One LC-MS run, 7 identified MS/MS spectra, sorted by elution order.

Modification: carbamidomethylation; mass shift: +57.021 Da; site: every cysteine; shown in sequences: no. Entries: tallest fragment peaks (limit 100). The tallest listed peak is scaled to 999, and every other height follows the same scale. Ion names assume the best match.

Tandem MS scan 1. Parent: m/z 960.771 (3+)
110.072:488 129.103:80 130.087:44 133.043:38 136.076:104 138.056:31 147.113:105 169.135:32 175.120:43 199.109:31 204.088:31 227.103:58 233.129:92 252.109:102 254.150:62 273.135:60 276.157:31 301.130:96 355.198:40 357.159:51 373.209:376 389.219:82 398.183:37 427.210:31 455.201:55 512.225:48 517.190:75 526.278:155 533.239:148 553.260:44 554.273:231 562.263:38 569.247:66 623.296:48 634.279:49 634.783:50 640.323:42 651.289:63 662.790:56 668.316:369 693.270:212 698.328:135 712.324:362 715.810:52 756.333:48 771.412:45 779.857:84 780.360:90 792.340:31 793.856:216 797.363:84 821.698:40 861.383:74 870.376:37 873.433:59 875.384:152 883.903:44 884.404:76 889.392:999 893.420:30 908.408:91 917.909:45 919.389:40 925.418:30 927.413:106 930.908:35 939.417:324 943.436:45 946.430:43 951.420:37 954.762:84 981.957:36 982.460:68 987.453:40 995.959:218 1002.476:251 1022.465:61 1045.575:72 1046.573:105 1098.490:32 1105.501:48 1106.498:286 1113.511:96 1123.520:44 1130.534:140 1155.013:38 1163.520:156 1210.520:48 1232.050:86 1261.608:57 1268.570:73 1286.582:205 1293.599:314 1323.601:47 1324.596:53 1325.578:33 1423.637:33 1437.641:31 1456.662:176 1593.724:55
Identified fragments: 889.392 is y7; 110.072 is imm. H; 373.209 is y3; 668.316 is b6; 712.324 is b12^2; 939.417 is b15^2; 1293.599 is y10; 1106.498 is y17^2; 1002.476 is y8; 554.273 is b5; 995.959 is b16^2; 793.856 is b13^2; 693.270 is y5; 1286.582 is b11; 1456.662 is y11; 1163.520 is y18^2; 526.278 is a5; 875.384 is b14^2; 533.239 is y4; 1130.534 is y9; 927.413 is y22^3; 147.113 is y1; 136.076 is imm. Y; 252.109 is HN internal; 1113.511 is y9-17; 301.130 is YH internal; 908.408 is y21^3; 1232.050 is y19^2; 954.762 is precursor-17^3; 797.363 is y12^2; 129.103 is a2; 517.190 is PVCC internal; 1268.570 is b11-18; 651.289 is b6-17; 254.150 is b3; 1022.465 is b9; 273.135 is YH-28 internal; 227.103 is PE internal; 1593.724 is y12; 455.201 is GPYH internal; 357.159 is PVC internal; 634.783 is b11-18^2; 512.225 is PYHN internal; 756.333 is PQETYH internal; 1105.501 is b10-18; 553.260 is b10-18^2; 1123.520 is b10; 130.087 is y1-17; 640.323 is a6; 355.198 is y3-18; 987.453 is b16-17^2; 1155.013 is y18-17^2; 133.043 is imm. C(cam); 562.263 is b10^2; 398.183 is PYH internal; 870.376 is y13-17^2; 930.908 is b15-17^2; 1423.637 is b12; 276.157 is y2; 792.340 is y6; 199.109 is PE-28 internal; 893.420 is b8
Candidates, best first:
1. VGPYHNPQETYHYYQLPVCCPEK picked at isotope +1 (90%)
PTMs: only the fixed ones
Chemical formula: C130H183N33O38S2
Monoisotopic mass: 2878.2843 Da
Cleavages seen: 21 of 22

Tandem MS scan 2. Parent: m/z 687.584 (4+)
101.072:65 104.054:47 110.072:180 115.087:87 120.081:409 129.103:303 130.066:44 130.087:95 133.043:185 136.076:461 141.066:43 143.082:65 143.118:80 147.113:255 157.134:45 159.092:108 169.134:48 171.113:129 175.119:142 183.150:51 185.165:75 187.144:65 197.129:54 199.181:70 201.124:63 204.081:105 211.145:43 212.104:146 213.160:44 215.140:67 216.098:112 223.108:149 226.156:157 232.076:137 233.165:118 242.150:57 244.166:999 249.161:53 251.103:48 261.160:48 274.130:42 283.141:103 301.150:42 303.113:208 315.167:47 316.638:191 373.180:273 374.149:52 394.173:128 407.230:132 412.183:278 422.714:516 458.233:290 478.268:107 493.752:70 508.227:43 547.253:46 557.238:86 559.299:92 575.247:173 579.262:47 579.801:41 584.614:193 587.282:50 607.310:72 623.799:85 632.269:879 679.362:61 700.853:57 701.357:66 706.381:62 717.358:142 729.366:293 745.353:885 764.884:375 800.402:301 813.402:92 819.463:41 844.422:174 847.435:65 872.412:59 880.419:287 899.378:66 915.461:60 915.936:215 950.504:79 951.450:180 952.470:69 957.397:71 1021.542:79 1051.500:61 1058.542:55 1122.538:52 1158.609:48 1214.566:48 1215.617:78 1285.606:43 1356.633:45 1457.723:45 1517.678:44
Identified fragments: 244.166 is y2; 136.076 is imm. Y; 764.884 is y15^2; 129.103 is y1-18; 800.402 is y16^2; 729.366 is y14^2; 880.419 is y17^2; 147.113 is y1; 915.936 is y18^2; 303.113 is AAC internal; 133.043 is imm. C(cam); 110.072 is imm. H; 951.450 is y19^2; 226.156 is y2-18; 407.230 is y3; 478.268 is y4; 130.087 is y1-17; 950.504 is y8; 1021.542 is y9; 1215.617 is y11; 607.310 is y5; 701.357 is y13^2 13C; 101.072 is imm. Q; 706.381 is y6; 242.150 is VAA internal; 700.853 is y13^2; 374.149 is AACA internal; 587.282 is y17^3; 1158.609 is y10; 104.054 is imm. M; 1457.723 is y14; 819.463 is y7; 579.801 is y10^2
Candidates, best first:
1. (ac)-EGGQYGLVAACAAGGQGHAMIVEAYPK (90%)
PTMs: acetylation on the N-terminus
Chemical formula: C119H183N33O38S2
Monoisotopic mass: 2746.2843 Da
Cleavages seen: 18 of 26

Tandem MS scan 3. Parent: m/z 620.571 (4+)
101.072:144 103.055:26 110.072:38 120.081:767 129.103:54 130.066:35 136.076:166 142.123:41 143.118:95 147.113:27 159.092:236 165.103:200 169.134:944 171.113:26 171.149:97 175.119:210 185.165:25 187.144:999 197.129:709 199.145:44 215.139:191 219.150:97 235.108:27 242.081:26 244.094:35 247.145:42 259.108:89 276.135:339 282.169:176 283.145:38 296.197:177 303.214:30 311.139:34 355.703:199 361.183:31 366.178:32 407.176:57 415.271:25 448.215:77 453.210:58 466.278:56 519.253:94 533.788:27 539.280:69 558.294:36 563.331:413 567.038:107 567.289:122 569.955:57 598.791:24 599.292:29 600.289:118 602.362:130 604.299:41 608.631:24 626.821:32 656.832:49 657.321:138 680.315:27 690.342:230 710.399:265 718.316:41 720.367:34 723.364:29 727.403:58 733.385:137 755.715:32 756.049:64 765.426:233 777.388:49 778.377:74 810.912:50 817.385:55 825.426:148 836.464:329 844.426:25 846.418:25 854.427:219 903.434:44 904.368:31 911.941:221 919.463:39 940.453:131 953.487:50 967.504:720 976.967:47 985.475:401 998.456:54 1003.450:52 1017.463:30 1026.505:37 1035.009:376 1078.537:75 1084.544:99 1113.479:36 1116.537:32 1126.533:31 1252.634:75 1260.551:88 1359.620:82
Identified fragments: 187.144 is a2; 120.081 is imm. F; 197.129 is b2-18; 563.331 is y4; 985.475 is y16^2; 1035.009 is y17^2; 710.399 is y5; 690.342 is y17^3; 911.941 is y15^2; 854.427 is y14^2; 175.119 is y1; 355.703 is y5^2; 215.139 is b2; 296.197 is PVV internal; 282.169 is y4^2; 136.076 is imm. Y; 825.426 is y6; 101.072 is imm. Q; 657.321 is y16^3; 567.289 is y19^4 13C; 567.038 is y19^4; 1084.544 is y18^2; 171.149 is VV-28 internal; 219.150 is VF-28 internal; 1252.634 is y10; 756.049 is y19^3 13C; 569.955 is y14^3; 466.278 is y3; 810.912 is y13^2; 953.487 is y7; 976.967 is y16-17^2; 199.145 is VV internal; 903.434 is y15-17^2; 247.145 is VF internal; 1026.505 is y17-17^2; 558.294 is PVVFD internal; 244.094 is QD internal; 626.821 is y10^2; 755.715 is y19^3; 303.214 is y2; 723.364 is y18^3; 533.788 is y8^2
Candidates, best first:
1. TLPVVFDSPRN(deam)GELQDFPYKR (99%)
PTMs: deamidation on N11
Chemical formula: C113H171N29O34
Monoisotopic mass: 2478.2543 Da
Cleavages seen: 16 of 20

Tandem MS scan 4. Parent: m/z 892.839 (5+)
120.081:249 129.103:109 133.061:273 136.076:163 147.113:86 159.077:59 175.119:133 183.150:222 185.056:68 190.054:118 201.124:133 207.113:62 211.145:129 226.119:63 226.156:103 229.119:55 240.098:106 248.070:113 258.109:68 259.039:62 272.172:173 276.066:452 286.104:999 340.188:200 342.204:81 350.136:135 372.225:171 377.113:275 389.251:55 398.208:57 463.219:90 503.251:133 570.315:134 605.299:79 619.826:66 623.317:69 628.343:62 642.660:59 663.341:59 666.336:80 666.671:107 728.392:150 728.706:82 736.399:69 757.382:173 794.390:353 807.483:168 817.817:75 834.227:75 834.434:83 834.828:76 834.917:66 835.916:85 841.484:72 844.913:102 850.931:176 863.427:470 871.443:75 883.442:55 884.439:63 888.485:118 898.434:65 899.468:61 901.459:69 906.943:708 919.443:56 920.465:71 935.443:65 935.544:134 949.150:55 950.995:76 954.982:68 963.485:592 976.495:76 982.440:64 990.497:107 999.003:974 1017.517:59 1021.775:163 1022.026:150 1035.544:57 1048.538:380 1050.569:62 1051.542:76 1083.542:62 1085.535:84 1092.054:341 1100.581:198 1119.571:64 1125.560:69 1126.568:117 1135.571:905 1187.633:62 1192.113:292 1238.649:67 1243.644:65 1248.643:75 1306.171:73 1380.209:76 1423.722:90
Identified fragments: 999.003 is y18^2; 1135.571 is y21^2; 906.943 is y16^2; 963.485 is y17^2; 863.427 is y15^2; 276.066 is b2; 1048.538 is y19^2; 1092.054 is y20^2; 1192.113 is y22^2; 377.113 is b3; 120.081 is imm. F; 183.150 is PI-28 internal; 340.188 is PIE internal; 757.382 is y21^3; 372.225 is y3-17; 807.483 is y7; 136.076 is imm. Y; 350.136 is SFD internal; 935.544 is y8; 175.119 is y1; 503.251 is PIEY internal; 201.124 is IS internal; 211.145 is PI internal; 1126.568 is y21-18^2; 248.070 is a2; 990.497 is y18-17^2; 666.671 is y18^3 13C; 226.156 is PK internal; 463.219 is ISFD internal; 342.204 is DLL internal; 666.336 is y18^3; 1306.171 is y24^2; 623.317 is PKPDGQ internal; 834.917 is y14^2; 898.434 is y16-17^2; 982.440 is b17^2; 226.119 is QP internal; 1187.633 is y10; 1083.542 is y20-17^2; 1050.569 is y9; 642.660 is y17^3; 159.077 is GT internal; 949.150 is y26^3; 389.251 is y3; 229.119 is DL internal
Candidates, best first:
1. DCTPIEYPKPDGQISFDLLSSVALSGTNHEHDQPAHLTLR picked at isotope +1 (90%)
PTMs: only the fixed ones
Chemical formula: C194H300N54O65S
Monoisotopic mass: 4458.1550 Da
Cleavages seen: 20 of 39

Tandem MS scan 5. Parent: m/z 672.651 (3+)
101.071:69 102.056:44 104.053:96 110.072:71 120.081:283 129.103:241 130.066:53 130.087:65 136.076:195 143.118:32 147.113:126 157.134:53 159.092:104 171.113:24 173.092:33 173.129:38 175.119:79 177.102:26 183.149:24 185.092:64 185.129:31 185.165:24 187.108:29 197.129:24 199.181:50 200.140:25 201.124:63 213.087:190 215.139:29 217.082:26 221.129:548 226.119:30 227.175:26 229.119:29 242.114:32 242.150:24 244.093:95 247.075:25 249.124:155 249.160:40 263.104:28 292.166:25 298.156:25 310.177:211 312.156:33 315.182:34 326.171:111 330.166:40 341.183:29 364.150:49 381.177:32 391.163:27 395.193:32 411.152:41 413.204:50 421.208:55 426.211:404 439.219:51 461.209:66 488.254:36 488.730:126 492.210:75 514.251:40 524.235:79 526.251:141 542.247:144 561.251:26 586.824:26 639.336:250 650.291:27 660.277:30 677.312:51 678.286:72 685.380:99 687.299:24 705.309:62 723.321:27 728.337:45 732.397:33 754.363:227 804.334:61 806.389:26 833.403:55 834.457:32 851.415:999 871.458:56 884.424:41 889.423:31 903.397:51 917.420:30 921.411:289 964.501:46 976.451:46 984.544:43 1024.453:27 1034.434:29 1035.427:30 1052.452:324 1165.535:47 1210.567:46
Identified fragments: 851.415 is y7; 221.129 is a2; 426.211 is y7^2; 1052.452 is b8; 921.411 is b7; 120.081 is imm. F; 639.336 is y5; 129.103 is y1-18; 754.363 is y6; 310.177 is y2; 136.076 is imm. Y; 213.087 is PD internal; 249.124 is b2; 542.247 is PDLSE internal; 526.251 is y4; 147.113 is y1; 326.171 is IPD internal; 159.092 is imm. W; 104.053 is imm. M; 244.093 is DQ internal; 492.210 is b4; 678.286 is b5; 101.071 is imm. Q; 461.209 is b7^2; 130.087 is y1-17; 185.092 is PD-28 internal; 201.124 is LS internal; 705.309 is PDLSEY internal; 833.403 is y7-18; 421.208 is y3-18; 903.397 is b7-18; 439.219 is y3; 413.204 is PDLS internal; 364.150 is b3; 1165.535 is b9; 1210.567 is y10; 964.501 is y8; 102.056 is imm. E; 884.424 is y14^2; 330.166 is LSE internal; 173.129 is LS-28 internal; 488.254 is KDMI internal; 315.182 is WK internal; 312.156 is LSE-18 internal; 660.277 is b5-18; 1035.427 is b8-17; 1034.434 is b8-18; 229.119 is DL internal; 263.104 is FD internal; 1024.453 is a8; 391.163 is FDQ internal; 650.291 is a5; 561.251 is WKDM internal; 806.389 is b6; 217.082 is SE internal; 247.075 is DM internal; 292.166 is y2-18
Candidates, best first:
1. TFDQWKDMIPDLSEYK (99%)
PTMs: none
Chemical formula: C92H134N20O29S
Monoisotopic mass: 2014.9346 Da
Cleavages seen: 14 of 15

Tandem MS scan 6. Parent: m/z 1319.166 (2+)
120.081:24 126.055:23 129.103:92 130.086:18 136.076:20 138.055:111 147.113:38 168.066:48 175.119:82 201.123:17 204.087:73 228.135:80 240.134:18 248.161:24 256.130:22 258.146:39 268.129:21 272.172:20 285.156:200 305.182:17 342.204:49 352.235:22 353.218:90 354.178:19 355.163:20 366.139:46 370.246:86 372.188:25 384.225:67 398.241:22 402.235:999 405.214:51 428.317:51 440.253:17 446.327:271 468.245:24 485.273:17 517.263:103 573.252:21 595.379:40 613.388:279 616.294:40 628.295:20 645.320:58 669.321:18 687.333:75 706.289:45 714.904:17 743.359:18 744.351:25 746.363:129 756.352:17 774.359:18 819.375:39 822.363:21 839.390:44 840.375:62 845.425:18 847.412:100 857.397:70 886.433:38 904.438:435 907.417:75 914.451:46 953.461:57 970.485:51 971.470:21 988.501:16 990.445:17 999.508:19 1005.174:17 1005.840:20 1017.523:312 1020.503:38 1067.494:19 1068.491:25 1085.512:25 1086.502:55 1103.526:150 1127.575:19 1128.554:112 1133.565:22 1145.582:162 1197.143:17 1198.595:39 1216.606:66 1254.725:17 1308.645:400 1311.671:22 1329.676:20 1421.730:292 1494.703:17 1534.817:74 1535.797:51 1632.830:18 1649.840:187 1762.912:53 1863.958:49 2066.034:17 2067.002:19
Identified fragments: 402.235 is y4; 904.438 is y9; 1308.645 is y12; 1017.523 is y10; 1421.730 is y13; 285.156 is b3; 1649.840 is y15; 1145.582 is y11; 1103.526 is b11; 746.363 is y7; 1128.554 is y11-17; 517.263 is y5; 847.412 is y8; 129.103 is y1-18; 370.246 is a4; 228.135 is b2; 687.333 is b7; 1534.817 is y14; 857.397 is b9-18; 384.225 is y4-18; 1216.606 is b12; 645.320 is y6; 1086.502 is b11-17; 1762.912 is y16; 970.485 is b10-18; 405.214 is LYQ internal; 342.204 is IDI internal; 1863.958 is y17; 1198.595 is b12-18; 258.146 is GLS internal; 147.113 is y1; 886.433 is y9-18; 1085.512 is b11-18; 372.188 is NGLS internal; 468.245 is b5-17; 248.161 is y2; 256.130 is PGT internal; 1311.671 is b13-18; 398.241 is b4; 268.129 is b3-17; 971.470 is b10-17; 136.076 is imm. Y; 628.295 is y6-17; 1127.575 is y11-18; 999.508 is y10-18; 240.134 is GLS-18 internal; 774.359 is b8; 669.321 is b7-18; 130.086 is y1-17; 2066.034 is y19; 305.182 is y3; 485.273 is b5; 756.352 is b8-18; 201.123 is LS internal; 988.501 is b10
Candidates, best first:
1. LNGLSSDSTIDILYQLGTTQDPGTK (99%)
PTMs: none
Chemical formula: C113H185N29O43
Monoisotopic mass: 2636.3181 Da
Cleavages seen: 23 of 24

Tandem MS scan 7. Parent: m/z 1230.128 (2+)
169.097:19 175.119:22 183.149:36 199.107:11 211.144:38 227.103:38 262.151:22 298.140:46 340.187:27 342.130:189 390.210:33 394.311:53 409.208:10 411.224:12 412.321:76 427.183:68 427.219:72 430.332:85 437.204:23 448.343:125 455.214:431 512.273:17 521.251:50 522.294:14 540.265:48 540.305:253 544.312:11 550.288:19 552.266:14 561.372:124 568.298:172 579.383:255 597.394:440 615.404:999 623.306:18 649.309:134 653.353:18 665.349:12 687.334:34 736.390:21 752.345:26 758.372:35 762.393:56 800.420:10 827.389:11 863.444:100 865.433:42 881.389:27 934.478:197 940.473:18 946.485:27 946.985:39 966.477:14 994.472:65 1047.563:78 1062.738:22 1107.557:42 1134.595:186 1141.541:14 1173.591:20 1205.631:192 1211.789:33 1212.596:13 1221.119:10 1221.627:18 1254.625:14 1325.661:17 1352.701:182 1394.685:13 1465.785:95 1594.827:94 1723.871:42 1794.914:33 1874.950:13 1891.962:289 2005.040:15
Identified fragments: 455.214 is b4; 1891.962 is y17; 540.305 is a5; 934.478 is y8; 1205.631 is y11; 342.130 is PED internal; 1134.595 is y10; 1352.701 is y12; 568.298 is b5; 649.309 is y5; 863.444 is y7; 1465.785 is y13; 1594.827 is y14; 1047.563 is y9; 427.219 is a4; 427.183 is PAEE internal; 994.472 is b9; 762.393 is y6; 521.251 is y4; 540.265 is PAEEL internal; 298.140 is PAE internal; 1107.557 is b10; 865.433 is b8; 1723.871 is y15; 946.985 is y17^2 13C; 211.144 is b2; 227.103 is PE internal; 183.149 is a2; 687.334 is PAEELF internal; 1794.914 is y16; 390.210 is y3; 340.187 is b3; 946.485 is y17^2; 437.204 is b4-18; 175.119 is y1; 262.151 is y2; 736.390 is b7; 1173.591 is y21^2; 169.097 is PA internal; 550.288 is b5-18; 623.306 is PEDLPA internal; 1221.627 is precursor-17^2; 1325.661 is b12; 2005.040 is y18; 1254.625 is b11; 966.477 is a9; 552.266 is PEDLP internal; 1394.685 is b13-18; 1874.950 is y17-17; 411.224 is LPAE internal; 665.349 is b6; 199.107 is PE-28 internal; 1221.119 is precursor-18^2
Candidates, best first:
1. LPEDLPAEELFASIATIQMQSR (99%)
PTMs: none
Chemical formula: C108H175N27O36S
Monoisotopic mass: 2458.2414 Da
Cleavages seen: 21 of 21

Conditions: The biological material was derived from Homo sapiens. Recorded for this sample: material: bladder tissue; method: LC-MS/MS, Q Exactive HF. The protease here was trypsin. Acquired with HCD fragmentation.